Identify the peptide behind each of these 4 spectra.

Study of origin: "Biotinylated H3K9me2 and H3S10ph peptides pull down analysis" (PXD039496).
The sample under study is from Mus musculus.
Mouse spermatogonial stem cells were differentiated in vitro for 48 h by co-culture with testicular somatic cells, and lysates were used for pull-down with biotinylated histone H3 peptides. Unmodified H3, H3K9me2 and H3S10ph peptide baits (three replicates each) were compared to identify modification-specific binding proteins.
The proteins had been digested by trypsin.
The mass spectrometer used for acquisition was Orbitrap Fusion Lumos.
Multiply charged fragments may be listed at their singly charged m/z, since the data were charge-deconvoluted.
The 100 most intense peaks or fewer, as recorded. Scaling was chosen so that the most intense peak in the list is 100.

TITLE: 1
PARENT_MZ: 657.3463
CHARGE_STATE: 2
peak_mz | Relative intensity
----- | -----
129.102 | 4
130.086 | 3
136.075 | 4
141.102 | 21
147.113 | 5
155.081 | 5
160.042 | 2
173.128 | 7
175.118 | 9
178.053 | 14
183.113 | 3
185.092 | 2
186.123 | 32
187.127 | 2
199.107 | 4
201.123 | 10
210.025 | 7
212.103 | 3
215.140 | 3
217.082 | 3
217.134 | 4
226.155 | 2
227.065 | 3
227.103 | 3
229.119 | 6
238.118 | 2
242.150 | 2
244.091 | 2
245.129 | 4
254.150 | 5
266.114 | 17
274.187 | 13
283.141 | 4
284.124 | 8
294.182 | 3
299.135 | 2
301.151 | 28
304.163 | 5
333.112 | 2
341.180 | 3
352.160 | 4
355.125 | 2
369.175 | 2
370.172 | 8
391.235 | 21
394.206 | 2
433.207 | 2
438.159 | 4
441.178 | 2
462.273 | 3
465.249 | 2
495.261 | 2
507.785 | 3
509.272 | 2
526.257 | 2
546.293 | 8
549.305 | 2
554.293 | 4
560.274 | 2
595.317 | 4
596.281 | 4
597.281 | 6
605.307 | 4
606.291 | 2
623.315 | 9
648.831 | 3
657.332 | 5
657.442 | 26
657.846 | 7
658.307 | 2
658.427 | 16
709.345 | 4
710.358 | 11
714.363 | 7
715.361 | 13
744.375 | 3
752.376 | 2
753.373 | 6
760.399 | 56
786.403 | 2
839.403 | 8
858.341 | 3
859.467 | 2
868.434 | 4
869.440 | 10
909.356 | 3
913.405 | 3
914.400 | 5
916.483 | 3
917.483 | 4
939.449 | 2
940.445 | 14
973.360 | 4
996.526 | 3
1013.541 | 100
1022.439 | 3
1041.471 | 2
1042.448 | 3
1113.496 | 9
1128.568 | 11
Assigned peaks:
- y_1+ +K, 147.11
- y_2+ +F, 294.18
- y_3+ +P, 391.24
- y_4+ +A, 462.27
- y_5+ +S, 549.31
- y_7+ +PN, 760.40
- y_8+ +V, 859.47
- y_9+ +G, 916.48
- y_10+ +P, 1013.54
- y_11+ +D, 1128.57
- b_1+ +(+57.02)-K, 186.12
- b_2+ +D, 301.15
- b_5+ +PGV, 554.29
- y_1-H2O+, 129.10
- y_1-NH3+, 130.09
- b_2-H2O+, 283.14
- b_2-NH3+, 284.12
- p-NH3++, 648.83
- PG internal, 155.08
- PN internal, 212.10
- PF-CO internal, 217.13
- PF internal, 245.13
- PGV internal, 254.15
- PNS internal, 299.14
- DPGV internal, 369.18
- PNSA internal, 370.17
- PGVPN internal, 465.25
- b_1+ iso1, 187.13
Sequence: (+57.02)-KDPGVPNSAPFK
Posterior probability: 90%
Also possible: -

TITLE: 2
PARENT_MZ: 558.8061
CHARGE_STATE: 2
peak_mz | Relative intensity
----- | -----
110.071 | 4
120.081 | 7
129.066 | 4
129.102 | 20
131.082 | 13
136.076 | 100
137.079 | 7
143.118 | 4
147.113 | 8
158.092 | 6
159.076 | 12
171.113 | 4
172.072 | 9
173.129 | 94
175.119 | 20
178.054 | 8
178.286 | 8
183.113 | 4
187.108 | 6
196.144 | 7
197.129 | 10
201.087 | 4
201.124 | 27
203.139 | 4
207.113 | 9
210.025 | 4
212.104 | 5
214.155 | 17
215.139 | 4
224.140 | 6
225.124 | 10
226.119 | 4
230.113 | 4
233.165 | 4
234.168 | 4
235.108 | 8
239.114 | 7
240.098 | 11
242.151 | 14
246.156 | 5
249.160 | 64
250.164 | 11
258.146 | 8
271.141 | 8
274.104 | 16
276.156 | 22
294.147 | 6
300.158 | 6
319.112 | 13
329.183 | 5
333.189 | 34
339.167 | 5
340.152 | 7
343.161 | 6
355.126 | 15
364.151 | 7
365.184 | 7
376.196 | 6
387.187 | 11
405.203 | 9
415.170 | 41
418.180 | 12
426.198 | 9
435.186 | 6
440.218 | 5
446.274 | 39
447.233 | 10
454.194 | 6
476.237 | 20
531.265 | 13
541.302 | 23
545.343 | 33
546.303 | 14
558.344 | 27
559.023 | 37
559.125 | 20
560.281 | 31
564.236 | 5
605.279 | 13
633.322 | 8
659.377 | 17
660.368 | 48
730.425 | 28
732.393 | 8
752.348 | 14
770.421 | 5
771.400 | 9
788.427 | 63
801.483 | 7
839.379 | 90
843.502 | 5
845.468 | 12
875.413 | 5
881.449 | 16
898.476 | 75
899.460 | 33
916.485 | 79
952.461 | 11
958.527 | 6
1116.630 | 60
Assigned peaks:
- y_1+ +R, 175.12
- y_3+ +GT, 333.19
- y_4+ +L, 446.27
- y_5+ +V, 545.34
- y_6+ +D, 660.37
- y_7+ +Q, 788.43
- y_8+ +Q, 916.49
- b_2+ +SI, 201.12
- b_3+ +Q, 329.18
- y_1-NH3+, 158.09
- y_7-H2O+, 770.42
- y_7-NH3+, 771.40
- y_8-H2O+, 898.48
- y_8-NH3+, 899.46
- b_2-H2O+, 183.11
- b_4-NH3+, 440.22
- a_2+, 173.13
- QDV internal, 343.16
Sequence: SIQQDVLGTR
Posterior probability: 90%
Also possible: -

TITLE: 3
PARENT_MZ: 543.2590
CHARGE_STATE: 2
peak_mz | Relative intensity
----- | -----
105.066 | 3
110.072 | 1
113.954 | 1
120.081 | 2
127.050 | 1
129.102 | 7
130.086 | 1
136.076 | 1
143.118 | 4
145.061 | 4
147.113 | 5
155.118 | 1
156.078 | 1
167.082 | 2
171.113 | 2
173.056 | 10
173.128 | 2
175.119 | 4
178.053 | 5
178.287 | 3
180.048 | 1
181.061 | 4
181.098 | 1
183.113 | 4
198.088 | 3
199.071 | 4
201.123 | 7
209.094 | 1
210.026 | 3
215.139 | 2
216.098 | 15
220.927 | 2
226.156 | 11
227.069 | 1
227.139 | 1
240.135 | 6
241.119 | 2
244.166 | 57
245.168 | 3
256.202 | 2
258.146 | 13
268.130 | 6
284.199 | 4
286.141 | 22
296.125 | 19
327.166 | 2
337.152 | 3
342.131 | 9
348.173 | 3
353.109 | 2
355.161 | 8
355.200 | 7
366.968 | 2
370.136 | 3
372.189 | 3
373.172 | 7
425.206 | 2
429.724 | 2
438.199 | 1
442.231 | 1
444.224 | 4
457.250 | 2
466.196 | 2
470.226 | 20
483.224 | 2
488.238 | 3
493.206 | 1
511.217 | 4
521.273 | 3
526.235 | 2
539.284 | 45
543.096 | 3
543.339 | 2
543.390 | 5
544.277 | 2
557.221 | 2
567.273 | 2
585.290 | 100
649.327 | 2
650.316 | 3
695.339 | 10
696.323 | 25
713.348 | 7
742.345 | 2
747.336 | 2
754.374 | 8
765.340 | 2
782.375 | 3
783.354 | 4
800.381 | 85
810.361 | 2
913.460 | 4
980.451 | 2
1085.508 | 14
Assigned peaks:
- y_1+ +K, 147.11
- y_2+ +P, 244.17
- y_4+ +S(+27.99)E, 488.24
- y_5+ +P, 585.29
- y_6+ +Q, 713.35
- y_7+ +S, 800.38
- y_8+ +L, 913.46
- b_2+ +DG, 173.06
- b_3+ +L, 286.14
- b_4+ +S, 373.17
- y_1-H2O+, 129.10
- y_1-NH3+, 130.09
- y_2-H2O+, 226.16
- y_2-NH3+, 227.14
- y_3-H2O+, 355.20
- y_4-H2O+, 470.23
- y_5-H2O+, 567.27
- y_6-H2O+, 695.34
- y_6-NH3+, 696.32
- y_6-H2O++, 348.17
- y_7-H2O+, 782.38
- y_7-NH3+, 783.35
- b_3-H2O+, 268.13
- b_4-H2O+, 355.16
- b_5-H2O+, 483.22
- a_2+, 145.06
- a_3+, 258.15
- p+, 1085.51
- GL-CO internal, 143.12
- GL internal, 171.11
- LS-CO internal, 173.13
- LS-H2O internal, 183.11
- SQ-H2O internal, 198.09
- LS internal, 201.12
- SQ internal, 216.10
- PS(+27.99)E internal, 342.13
- y_2+ iso1, 245.17
Sequence: DGLSQPS(+27.99)EPK
Posterior probability: 90%
Also possible: -

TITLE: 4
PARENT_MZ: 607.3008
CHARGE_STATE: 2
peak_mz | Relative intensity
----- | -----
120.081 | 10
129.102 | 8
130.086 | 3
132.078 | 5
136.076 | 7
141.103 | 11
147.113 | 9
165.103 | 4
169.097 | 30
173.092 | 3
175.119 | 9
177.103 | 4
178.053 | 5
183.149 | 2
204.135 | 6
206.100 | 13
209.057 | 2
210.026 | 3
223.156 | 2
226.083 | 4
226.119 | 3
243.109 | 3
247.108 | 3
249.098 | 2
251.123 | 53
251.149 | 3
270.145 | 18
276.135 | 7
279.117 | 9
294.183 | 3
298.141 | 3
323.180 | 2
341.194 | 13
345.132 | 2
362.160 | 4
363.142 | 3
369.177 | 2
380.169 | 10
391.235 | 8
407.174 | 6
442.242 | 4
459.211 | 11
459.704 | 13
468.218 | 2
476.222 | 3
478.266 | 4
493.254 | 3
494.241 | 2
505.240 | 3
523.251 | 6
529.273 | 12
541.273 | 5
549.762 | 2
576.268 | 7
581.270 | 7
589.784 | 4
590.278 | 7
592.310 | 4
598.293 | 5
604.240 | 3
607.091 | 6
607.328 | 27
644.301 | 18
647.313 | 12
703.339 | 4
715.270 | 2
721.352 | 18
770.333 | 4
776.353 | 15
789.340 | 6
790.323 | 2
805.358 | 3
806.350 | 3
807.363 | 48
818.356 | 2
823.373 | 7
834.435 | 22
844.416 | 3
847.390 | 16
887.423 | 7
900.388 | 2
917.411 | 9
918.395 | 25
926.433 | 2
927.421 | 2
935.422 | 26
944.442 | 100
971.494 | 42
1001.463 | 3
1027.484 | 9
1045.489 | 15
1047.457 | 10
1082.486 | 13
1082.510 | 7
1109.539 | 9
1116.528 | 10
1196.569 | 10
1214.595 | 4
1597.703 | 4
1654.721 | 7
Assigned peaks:
- y_1+ +R, 175.12
- y_4+ +QSD, 505.24
- y_5+ +A, 576.27
- y_6+ +A, 647.31
- y_7+ +E, 776.35
- y_8+ +A, 847.39
- y_9+ +P, 944.44
- y_10+ +T, 1045.49
- y_10++, 523.25
- y_11+ +A, 1116.53
- b_2+ +PA, 169.10
- b_3+ +T, 270.15
- y_7-NH3++, 380.17
- y_9-H2O+, 926.43
- y_9-NH3+, 927.42
- y_10-H2O+, 1027.48
- y_11-H2O++, 549.76
- a_2+, 141.10
- p-H2O++, 598.29
- PAE internal, 298.14
- PAEA internal, 369.18
Sequence: PATPAEAAQSDR
Posterior probability: 90%
Also possible: -